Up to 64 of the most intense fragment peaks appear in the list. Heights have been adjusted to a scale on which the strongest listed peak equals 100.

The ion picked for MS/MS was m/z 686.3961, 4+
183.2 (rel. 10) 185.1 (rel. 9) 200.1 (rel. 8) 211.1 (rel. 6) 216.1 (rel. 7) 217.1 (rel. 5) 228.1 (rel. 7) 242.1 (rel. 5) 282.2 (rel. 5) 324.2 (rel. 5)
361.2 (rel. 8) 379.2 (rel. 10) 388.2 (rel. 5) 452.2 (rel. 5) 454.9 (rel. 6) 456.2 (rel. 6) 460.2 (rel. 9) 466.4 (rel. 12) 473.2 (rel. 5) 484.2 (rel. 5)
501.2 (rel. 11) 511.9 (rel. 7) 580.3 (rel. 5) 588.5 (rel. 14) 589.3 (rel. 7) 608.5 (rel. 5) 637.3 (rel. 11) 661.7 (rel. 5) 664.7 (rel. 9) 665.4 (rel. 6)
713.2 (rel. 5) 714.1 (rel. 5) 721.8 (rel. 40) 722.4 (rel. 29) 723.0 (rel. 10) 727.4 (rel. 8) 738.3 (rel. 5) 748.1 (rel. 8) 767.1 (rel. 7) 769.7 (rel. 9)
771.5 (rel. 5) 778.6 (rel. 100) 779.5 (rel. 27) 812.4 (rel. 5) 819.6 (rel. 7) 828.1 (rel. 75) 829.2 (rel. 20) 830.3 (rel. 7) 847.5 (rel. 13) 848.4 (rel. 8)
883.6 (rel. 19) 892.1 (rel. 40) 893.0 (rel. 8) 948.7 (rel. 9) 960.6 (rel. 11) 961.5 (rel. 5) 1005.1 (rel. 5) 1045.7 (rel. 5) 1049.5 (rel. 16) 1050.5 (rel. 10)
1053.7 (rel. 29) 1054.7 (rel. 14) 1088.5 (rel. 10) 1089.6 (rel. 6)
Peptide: GDTNIK[Label:13C(6)15N(2)]PILQVINIR[Label:13C(6)15N(4)]PITTGNSPPR[Label:13C(6)15N(4)] (very high)
Chemical formula: C101[13C]18H204N26[15N]10O36
Theoretical neutral mass: 2741.5546 Da
Precursor mass error: +0.2 ppm
Matched intensity: 60%
Cleavages seen: 15 of 24
Protein's organism: Homo sapiens
Residues whose order the peaks leave open: G1-N4, K6-P7, I12-I14, P16-T18, T19-G20
Fragment matches:
183.2 (rel. 10) [unassigned] 185.1 (rel. 9) [y(1)] 200.1 (rel. 8) [unassigned] 211.1 (rel. 6) [unassigned] 216.1 (rel. 7) [unassigned] 217.1 (rel. 5) [unassigned] 228.1 (rel. 7) [unassigned] 242.1 (rel. 5) [unassigned] 282.2 (rel. 5) [y(2)] 324.2 (rel. 5) [unassigned]
361.2 (rel. 8) [y(3)-H2O] 379.2 (rel. 10) [y(3)] 388.2 (rel. 5) [b(4)] 452.2 (rel. 5) [unassigned] 454.9 (rel. 6) [unassigned] 456.2 (rel. 6) [unassigned] 460.2 (rel. 9) [unassigned] 466.4 (rel. 12) [y(4)] 473.2 (rel. 5) [a(5)] 484.2 (rel. 5) [b(5)-NH3]
501.2 (rel. 11) [b(5)] 511.9 (rel. 7) [unassigned] 580.3 (rel. 5) [y(5)] 588.5 (rel. 14) [unassigned] 589.3 (rel. 7) [unassigned] 608.5 (rel. 5) [y(11)²⁺] 637.3 (rel. 11) [y(6) or b(6)] 661.7 (rel. 5) [unassigned] 664.7 (rel. 9) [unassigned] 665.4 (rel. 6) [unassigned]
713.2 (rel. 5) [unassigned] 714.1 (rel. 5) [unassigned] 721.8 (rel. 40) [y(13)²⁺ or b(20)³⁺] 722.4 (rel. 29) [unassigned] 723.0 (rel. 10) [unassigned] 727.4 (rel. 8) [unassigned] 738.3 (rel. 5) [y(7)] 748.1 (rel. 8) [unassigned] 767.1 (rel. 7) [unassigned] 769.7 (rel. 9) [y(14)-H2O²⁺]
771.5 (rel. 5) [unassigned] 778.6 (rel. 100) [y(14)²⁺] 779.5 (rel. 27) [unassigned] 812.4 (rel. 5) [unassigned] 819.6 (rel. 7) [unassigned] 828.1 (rel. 75) [y(15)²⁺] 829.2 (rel. 20) [unassigned] 830.3 (rel. 7) [unassigned] 847.5 (rel. 13) [b(8) or b(15)²⁺] 848.4 (rel. 8) [unassigned]
883.6 (rel. 19) [unassigned] 892.1 (rel. 40) [y(16)²⁺] 893.0 (rel. 8) [unassigned] 948.7 (rel. 9) [y(17)²⁺] 960.6 (rel. 11) [b(9)] 961.5 (rel. 5) [b(9) 13C] 1005.1 (rel. 5) [y(18)²⁺] 1045.7 (rel. 5) [unassigned] 1049.5 (rel. 16) [y(10)] 1050.5 (rel. 10) [y(10) 13C]
1053.7 (rel. 29) [y(19)²⁺ or b(19)²⁺] 1054.7 (rel. 14) [unassigned] 1088.5 (rel. 10) [b(10)] 1089.6 (rel. 6) [b(10) 13C]

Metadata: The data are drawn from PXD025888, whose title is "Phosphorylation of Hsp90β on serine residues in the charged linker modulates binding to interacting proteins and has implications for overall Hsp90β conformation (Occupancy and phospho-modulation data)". The biological material was derived from Homo sapiens. Data acquired on Orbitrap Fusion. Fragments were measured at unit resolution, so match them within 0.5 m/z.